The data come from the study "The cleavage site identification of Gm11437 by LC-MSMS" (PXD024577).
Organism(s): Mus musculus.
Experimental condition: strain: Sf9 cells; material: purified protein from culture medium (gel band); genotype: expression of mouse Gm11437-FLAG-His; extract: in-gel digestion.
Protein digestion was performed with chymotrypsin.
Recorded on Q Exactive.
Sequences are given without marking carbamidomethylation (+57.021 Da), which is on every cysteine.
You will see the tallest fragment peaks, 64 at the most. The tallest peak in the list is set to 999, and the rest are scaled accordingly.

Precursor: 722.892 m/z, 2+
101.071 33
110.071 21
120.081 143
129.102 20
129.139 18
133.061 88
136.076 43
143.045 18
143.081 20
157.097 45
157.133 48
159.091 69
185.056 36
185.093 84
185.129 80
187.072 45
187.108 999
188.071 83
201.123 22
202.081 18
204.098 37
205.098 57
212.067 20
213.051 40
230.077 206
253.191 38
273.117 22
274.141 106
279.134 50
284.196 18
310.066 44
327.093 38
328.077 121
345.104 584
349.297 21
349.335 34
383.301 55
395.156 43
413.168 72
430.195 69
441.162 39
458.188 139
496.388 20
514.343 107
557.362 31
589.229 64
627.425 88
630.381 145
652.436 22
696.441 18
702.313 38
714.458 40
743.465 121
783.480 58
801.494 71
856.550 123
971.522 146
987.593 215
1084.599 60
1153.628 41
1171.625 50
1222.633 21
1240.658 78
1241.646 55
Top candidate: DNDIMLIKLSSPV (prob. 0.99)
Chemical formula: C63H109N15O21S
Explained intensity: 37%
Bonds covered: 6 of 12
Observed mass: 1443.769 Da
Peaks accounted for: 345.104 b3 | 987.593 y9 | 230.077 b2 | 630.381 y6 | 458.188 b4 | 856.550 y8 | 328.077 b3-NH3 | 743.465 y7 | 430.195 a4 | 589.229 b5 | 213.051 b2-NH3 | 441.162 b4-NH3 | 327.093 b3-H2O | 702.313 b6 | 212.067 b2-H2O | 202.081 a2